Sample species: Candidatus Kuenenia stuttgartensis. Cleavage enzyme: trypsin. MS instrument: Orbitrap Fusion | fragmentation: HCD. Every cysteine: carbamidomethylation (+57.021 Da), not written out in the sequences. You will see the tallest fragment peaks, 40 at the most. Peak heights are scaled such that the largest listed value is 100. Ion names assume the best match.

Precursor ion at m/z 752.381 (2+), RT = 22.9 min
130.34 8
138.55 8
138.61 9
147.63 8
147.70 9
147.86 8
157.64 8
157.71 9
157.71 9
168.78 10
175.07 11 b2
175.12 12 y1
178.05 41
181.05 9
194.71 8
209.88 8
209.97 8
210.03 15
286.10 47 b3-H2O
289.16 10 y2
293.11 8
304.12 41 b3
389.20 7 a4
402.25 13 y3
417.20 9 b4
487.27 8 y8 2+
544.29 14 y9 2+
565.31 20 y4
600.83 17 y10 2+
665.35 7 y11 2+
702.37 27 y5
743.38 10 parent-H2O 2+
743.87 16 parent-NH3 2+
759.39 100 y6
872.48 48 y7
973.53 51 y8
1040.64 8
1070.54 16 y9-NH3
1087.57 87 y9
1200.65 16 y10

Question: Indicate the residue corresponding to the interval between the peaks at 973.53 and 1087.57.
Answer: The gap is 114.04, which matches asparagine (N), residue mass 114.04.

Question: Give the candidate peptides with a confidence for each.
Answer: SSEINTLGHYLNR [0.99]

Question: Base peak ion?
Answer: Ion y6 is the peak at m/z 759.39: the last 6 residues (GHYLNR), charge 1+.

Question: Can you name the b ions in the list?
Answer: b2, b3 and b4.

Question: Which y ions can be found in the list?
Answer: y1, y2, y3, y4, y5, y6, y7, y8, y9, y10 and y11.